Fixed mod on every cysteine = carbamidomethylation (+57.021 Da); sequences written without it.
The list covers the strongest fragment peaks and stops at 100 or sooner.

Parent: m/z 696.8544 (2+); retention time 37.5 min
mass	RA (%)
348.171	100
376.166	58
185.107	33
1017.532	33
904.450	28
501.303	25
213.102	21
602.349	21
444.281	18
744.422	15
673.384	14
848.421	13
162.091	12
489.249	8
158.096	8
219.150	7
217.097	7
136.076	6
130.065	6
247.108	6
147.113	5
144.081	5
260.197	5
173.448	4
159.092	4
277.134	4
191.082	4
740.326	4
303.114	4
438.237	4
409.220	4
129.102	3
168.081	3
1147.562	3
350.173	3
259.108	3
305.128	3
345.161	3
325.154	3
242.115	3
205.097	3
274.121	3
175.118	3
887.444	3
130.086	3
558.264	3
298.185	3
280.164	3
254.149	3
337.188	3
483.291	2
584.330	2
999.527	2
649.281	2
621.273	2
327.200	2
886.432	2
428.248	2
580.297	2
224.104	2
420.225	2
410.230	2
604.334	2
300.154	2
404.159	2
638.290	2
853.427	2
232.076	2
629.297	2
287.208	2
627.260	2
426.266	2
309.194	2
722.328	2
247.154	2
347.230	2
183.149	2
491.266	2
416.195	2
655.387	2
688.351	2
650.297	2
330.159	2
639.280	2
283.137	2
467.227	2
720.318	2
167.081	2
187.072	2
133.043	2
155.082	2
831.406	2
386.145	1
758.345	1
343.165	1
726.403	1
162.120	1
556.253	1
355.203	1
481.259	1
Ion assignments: 129.102 -> y1-H2O | 130.086 -> y1-NH3 | 133.043 -> immonium C(cam) | 136.076 -> immonium Y | 147.113 -> y1 | 155.082 -> int. GP | 159.092 -> immonium W | 162.091 -> a1 | 224.104 -> int. GPS-H2O | 232.076 -> int. CA | 242.115 -> int. GPS | 260.197 -> y2 | 274.121 -> int. LC | 303.114 -> int. CAA | 345.161 -> int. LCA | 347.230 -> y3 | 348.171 -> a2 | 376.166 -> b2 | 404.159 -> int. CAAT | 416.195 -> int. LCAA | 426.266 -> y4-H2O | 444.281 -> y4 | 483.291 -> y5-H2O | 489.249 -> b3 | 501.303 -> y5 | 602.349 -> y6 | 649.281 -> b4 | 673.384 -> y7 | 720.318 -> b5 | 744.422 -> y8 | 904.450 -> y9 | 999.527 -> y10-H2O | 1017.532 -> y10
Likeliest peptide: (+26)-YWLCAATGPSIK (confidence 85%)
PTMs: an acetaldehyde adduct on the N-terminus
Theoretical neutral mass: 1391.6908 Da
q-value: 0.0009
From protein: Small ribosomal subunit protein RACK1 (Rack1, P68040)
Residues: 246-257
Observed mass: 1391.694 Da
Order not fixed by the main ion series: Y1-W2

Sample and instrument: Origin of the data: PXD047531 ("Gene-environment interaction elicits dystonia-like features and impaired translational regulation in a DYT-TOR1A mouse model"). Species of origin: Mus musculus. The study tests whether a peripheral nerve crush injury triggers dystonia-like movement in mice carrying the DYT-TOR1A knock-in mutation, compared with wild-type mice. Cortex, striatum and cerebellum from injured and naive animals were profiled by proteomics as part of a multi-omic analysis. Recorded for this sample: material: cerebral cortex; treatment: naive (no nerve injury); fraction: 5. enzyme=trypsin. Fragmentation by HCD; spectra measured on Orbitrap Fusion.